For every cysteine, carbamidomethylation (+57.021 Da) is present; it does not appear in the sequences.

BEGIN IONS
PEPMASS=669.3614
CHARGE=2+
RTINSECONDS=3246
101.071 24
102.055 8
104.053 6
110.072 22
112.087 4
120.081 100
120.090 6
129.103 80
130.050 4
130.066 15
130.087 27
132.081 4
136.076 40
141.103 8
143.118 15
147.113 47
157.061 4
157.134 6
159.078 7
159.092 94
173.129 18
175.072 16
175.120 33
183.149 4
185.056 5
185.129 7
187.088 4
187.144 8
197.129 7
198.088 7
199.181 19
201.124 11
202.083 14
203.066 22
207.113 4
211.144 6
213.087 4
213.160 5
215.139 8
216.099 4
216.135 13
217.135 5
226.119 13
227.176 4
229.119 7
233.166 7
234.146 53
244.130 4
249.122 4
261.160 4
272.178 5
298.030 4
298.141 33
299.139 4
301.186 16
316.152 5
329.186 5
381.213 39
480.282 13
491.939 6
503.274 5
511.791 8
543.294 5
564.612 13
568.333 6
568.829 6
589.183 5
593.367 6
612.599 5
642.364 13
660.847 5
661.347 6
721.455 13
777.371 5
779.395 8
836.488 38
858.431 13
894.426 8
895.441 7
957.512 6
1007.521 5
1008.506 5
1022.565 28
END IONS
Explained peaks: imm. F = 120.08, y1-H2O = 129.10, y1-NH3 = 130.09, y1 = 147.11, imm. W = 159.09, internal SL-CO = 173.13, a2 = 175.07, b2-H2O = 185.06, internal SL = 201.12, b2 = 203.07, internal LV = 213.16, y2-H2O = 216.14, y2 = 234.15, internal DK = 244.13, b3-H2O = 298.14, b3 = 316.15, y3 = 381.21, y4 = 480.28, y8-NH3++ = 503.27, y8++ = 511.79, internal LWDK = 543.29, y9++ = 568.33, y5 = 593.37, parent-NH3++ = 660.85, parent-NH3++ isotope = 661.35, y6 = 721.46, y7 = 836.49, b7 = 858.43, b8 = 957.51, y8 = 1022.57
Leading candidate: DSLWDKLVFSK
Reliability: 99%
Modifications: none
Formula: C63H96N14O18
Theoretical neutral mass: 1336.7027 Da
Backbone bonds with an ion: 9 of 10
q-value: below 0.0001
Source protein: Long-chain-fatty-acid--CoA ligase 5 (Acsl5, Q8JZR0)
Position in protein: 394-404
Organism: Mus musculus
Observed mass: 1336.708 Da

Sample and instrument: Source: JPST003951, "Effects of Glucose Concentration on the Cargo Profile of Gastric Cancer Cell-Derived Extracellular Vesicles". Derived from Mus musculus. The study asks how glucose availability shapes the cargo of extracellular vesicles released by gastric cancer cells. GAN-KP mouse gastric cancer cells were cultured in normal glucose, high glucose or long-term high glucose (a model of chronic diabetes), and EVs from the conditioned media were profiled by proteomics and transcriptomics. Sample details: strain: GAN-KP gastric cancer cells; material: extracellular vesicles from conditioned medium. The protein sample was treated with trypsin for digestion. Acquired on Q Exactive.